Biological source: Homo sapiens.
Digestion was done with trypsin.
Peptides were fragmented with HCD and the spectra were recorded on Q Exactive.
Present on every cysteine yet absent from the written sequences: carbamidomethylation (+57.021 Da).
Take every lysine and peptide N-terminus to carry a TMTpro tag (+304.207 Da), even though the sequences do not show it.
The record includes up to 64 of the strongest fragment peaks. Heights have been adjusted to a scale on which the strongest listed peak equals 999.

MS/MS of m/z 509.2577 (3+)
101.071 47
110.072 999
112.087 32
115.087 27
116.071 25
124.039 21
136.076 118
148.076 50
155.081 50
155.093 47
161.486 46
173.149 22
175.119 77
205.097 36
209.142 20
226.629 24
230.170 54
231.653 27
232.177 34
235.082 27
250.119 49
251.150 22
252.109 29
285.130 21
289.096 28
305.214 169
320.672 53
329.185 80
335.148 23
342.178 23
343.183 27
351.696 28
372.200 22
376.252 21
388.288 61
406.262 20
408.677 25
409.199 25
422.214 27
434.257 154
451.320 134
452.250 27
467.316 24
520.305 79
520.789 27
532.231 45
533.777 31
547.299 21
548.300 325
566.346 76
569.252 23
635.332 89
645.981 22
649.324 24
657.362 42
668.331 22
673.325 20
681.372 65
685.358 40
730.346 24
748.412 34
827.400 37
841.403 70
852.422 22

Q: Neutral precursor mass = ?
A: (m/z − 1.00728) × 3 = 1524.751 Da.

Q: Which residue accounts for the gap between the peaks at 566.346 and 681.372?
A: The peaks are 115.026 apart, matching aspartate (D) with residue mass 115.027.

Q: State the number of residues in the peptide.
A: Residue count: 7.

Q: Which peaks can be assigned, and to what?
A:
110.07 imm. H
252.11 int(NH)
305.21 whole tag
343.18 b3++
406.26 a1+
434.26 b1+
451.32 y1+
520.31 a2+
548.30 b2+
566.35 y2+
657.36 a3+
668.33 b3-NH3+
681.37 y3+
685.36 b3+
841.40 y4+

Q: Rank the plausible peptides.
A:
- ENHCDDK (confidence 98%)

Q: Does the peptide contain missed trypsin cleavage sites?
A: There are none.

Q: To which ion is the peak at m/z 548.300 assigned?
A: Peak m/z 548.300 -> b2+: the first 2 residues (EN), charge 1+.

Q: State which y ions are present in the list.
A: y1, y2, y3 and y4.